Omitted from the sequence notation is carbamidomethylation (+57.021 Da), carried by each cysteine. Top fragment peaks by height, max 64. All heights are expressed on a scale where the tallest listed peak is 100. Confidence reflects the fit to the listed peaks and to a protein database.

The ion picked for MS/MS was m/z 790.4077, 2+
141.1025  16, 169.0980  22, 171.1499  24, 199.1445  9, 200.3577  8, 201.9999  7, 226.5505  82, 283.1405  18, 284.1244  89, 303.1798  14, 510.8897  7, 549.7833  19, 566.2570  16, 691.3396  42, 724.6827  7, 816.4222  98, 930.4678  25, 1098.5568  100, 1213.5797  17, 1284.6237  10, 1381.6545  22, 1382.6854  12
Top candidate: VVPADPANPTSVEQR
Chance of being right: 99%
Mods: none | Theoretical neutral mass: 1578.8002 Da | Matched intensity: 78% | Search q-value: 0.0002 | Protein: Uncharacterized protein (FOMPIDRAFT_97285, S8ECV4) | Position in protein: 1889-1903 | Observed mass: 1578.801 Da
Peak labels: 303.1798 is y2, 816.4222 is y7, 930.4678 is y8, 1098.5568 is y10, 549.7833 is y10²⁺, 1213.5797 is y11, 1284.6237 is y12, 691.3396 is y13²⁺, 199.1445 is b2, 171.1499 is a2, 141.1025 is PA-CO internal, 169.0980 is PA internal, 283.1405 is PAN internal, 284.1244 is PAD internal, 566.2570 is PADPAN internal

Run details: Sample species: Fomitopsis pinicola. Protease for the digest: trypsin. Tandem mass spectra were obtained on Orbitrap Exploris 480.